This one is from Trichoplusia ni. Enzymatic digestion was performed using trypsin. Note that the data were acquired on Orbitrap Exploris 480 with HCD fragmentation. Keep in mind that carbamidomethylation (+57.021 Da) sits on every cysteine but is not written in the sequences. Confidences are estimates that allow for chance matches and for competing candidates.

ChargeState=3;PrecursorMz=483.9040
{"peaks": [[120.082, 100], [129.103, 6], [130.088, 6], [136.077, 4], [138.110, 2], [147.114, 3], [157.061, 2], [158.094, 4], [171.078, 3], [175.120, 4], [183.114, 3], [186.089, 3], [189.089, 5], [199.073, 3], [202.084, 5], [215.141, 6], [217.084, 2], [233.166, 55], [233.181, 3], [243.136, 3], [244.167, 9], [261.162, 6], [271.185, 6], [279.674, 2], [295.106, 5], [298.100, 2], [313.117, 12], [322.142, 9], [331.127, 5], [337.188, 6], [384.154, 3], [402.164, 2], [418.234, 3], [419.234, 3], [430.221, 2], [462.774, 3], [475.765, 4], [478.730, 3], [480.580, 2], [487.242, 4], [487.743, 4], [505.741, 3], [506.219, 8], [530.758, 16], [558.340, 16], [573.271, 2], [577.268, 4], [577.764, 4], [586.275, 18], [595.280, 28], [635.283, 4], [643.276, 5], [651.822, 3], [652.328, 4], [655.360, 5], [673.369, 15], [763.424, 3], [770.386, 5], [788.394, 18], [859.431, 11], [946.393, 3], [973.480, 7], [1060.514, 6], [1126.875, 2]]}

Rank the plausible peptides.
FIESNADN(+0.98)GRTPK, probability 99%

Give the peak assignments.
120.082 is immonium F, 129.103 is y1-18, 130.088 is y1-17, 147.114 is y1, 158.094 is internal NA-28, 186.089 is internal NA, 189.089 is internal ES-28, 199.073 is internal ES-18, 202.084 is internal SN, 215.141 is internal IE-28, 217.084 is internal ES, 233.166 is a2, 243.136 is internal IE, 244.167 is y2, 261.162 is b2, 279.674 is y5(2+), 313.117 is internal ESN-18, 331.127 is internal ESN, 337.188 is y6(2+), 402.164 is internal ESNA, 430.221 is y8(2+), 478.730 is y9-17(2+), 487.242 is y9(2+), 487.743 is y9(2+) iso1, 530.758 is y10(2+), 558.340 is y5, 573.271 is b5-18, 586.275 is y11-18(2+), 595.280 is y11(2+), 651.822 is y12(2+), 652.328 is y12(2+) iso1, 655.360 is y6-18, 673.369 is y6, 770.386 is y7-18, 788.394 is y7, 859.431 is y8, 973.480 is y9, 1060.514 is y10

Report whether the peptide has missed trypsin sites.
1, located after R10.

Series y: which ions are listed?
y1, y2, y5, y6, y7, y8, y9, y10, y11 and y12.